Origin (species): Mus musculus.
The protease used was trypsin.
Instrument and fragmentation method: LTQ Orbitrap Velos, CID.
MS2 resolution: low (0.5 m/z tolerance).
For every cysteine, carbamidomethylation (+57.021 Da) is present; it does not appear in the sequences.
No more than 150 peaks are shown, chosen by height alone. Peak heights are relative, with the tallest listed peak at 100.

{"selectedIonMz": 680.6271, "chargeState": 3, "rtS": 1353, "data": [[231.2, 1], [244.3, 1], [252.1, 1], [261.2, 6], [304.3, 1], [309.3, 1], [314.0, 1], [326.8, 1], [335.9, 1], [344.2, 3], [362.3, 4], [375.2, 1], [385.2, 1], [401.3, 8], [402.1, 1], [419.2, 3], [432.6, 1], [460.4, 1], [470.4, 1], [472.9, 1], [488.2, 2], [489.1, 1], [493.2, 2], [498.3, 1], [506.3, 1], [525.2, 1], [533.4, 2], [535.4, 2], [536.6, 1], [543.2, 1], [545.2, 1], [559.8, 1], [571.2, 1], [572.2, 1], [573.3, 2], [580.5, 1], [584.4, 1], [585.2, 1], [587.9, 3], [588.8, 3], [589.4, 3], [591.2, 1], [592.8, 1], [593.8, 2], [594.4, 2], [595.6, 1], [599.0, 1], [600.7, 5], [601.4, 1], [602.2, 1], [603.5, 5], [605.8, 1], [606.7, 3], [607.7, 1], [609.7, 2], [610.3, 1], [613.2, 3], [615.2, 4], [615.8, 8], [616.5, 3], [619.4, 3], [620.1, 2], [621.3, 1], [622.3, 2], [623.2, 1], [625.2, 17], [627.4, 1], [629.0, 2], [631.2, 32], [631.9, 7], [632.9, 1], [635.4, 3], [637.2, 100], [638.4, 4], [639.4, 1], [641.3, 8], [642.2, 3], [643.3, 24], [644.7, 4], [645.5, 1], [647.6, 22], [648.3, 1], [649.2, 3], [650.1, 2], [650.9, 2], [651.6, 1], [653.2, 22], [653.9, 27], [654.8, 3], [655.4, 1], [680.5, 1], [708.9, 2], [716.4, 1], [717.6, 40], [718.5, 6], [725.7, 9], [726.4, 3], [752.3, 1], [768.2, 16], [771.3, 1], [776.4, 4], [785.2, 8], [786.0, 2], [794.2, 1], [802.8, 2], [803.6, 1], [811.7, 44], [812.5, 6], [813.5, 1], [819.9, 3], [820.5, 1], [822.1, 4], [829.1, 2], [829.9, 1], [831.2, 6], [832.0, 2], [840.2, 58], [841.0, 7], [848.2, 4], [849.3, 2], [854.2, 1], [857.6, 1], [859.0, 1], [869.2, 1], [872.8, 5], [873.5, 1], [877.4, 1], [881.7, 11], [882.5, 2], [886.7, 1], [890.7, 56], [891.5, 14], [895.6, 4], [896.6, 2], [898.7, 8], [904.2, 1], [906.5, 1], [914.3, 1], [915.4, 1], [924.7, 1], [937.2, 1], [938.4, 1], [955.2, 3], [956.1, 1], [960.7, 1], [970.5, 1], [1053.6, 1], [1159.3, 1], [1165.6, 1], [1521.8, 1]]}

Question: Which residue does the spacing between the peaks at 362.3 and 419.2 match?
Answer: Here the gap is 56.9, a match for glycine (G) with its residue mass of 57.0.

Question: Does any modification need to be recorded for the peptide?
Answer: Yes. Modification(s): acetylation on the N-terminus and oxidation on M2.

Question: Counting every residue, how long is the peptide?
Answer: Residue count: 18.

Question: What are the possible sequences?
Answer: [Acetyl]-AM[Oxidation]TGSTPCSSMSNHTKER
ID confidence: near certain, 98%
Alternatives: none found

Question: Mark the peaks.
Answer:
y17-H2O^3	637.2
y15^2	840.2
y16^2	890.7
y14^2	811.7
y12^2	717.6
y17^3	643.3
y5-NH3	653.2
y13^2	768.2
y16-H2O^2	881.7
b4-H2O	401.3
b2	261.2
b3	362.3
b4	419.2
b3-H2O	344.2
b4-H2O+i	402.1

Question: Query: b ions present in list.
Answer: b2, b3 and b4.

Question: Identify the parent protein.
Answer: Serine/threonine-protein kinase 38 (Stk38, Q91VJ4), residues 2 to 19.